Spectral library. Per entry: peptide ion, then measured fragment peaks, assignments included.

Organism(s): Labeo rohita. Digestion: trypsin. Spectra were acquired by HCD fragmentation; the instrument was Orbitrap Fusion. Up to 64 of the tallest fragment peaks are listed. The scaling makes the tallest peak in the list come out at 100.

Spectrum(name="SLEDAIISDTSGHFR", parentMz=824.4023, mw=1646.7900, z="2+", ms2=[(102.054, 6, "imm E"), (110.070, 5, "imm H"), (120.079, 10, "imm F"), (129.101, 18), (136.074, 18), (147.111, 5), (173.127, 29, "a2"), (173.465, 35), (173.484, 19), (175.117, 14, "y1"), (183.112, 5, "b2-H2O"), (200.137, 16), (201.122, 27, "b2"), (215.137, 7), (226.116, 8), (228.132, 11), (232.138, 6), (245.074, 5, "int(ED)"), (254.149, 6), (268.163, 5), (298.101, 5, "int(EDA-H2O)"), (300.153, 7, "int(DAI)"), (316.111, 12, "int(EDA)"), (330.165, 7, "b3"), (369.175, 6), (383.188, 4), (385.133, 7), (387.182, 7), (427.182, 10, "b4-H2O"), (429.193, 10, "int(LEDA)"), (445.190, 13, "b4"), (470.223, 5), (488.236, 9), (498.216, 20, "b5-H2O"), (516.227, 36, "b5"), (584.288, 8), (602.308, 5, "y11^2+"), (603.295, 7, "y5"), (611.297, 8, "b6-H2O"), (629.306, 13, "b6"), (686.323, 5, "y6-H2O"), (704.339, 25, "y6"), (705.328, 8), (706.429, 9), (732.316, 4), (773.360, 7), (819.366, 18, "y7"), (869.193, 5), (898.414, 9), (906.398, 81, "y8"), (908.423, 9), (930.421, 9), (980.428, 12), (1019.479, 100, "y9"), (1021.498, 15), (1037.504, 5), (1132.561, 34, "y10"), (1203.591, 10, "y11"), (1204.565, 10), (1291.842, 5), (1318.633, 17, "y12"), (1362.554, 6), (1363.600, 9), (1447.661, 9, "y13")])
Assignment confidence: almost certain, 99%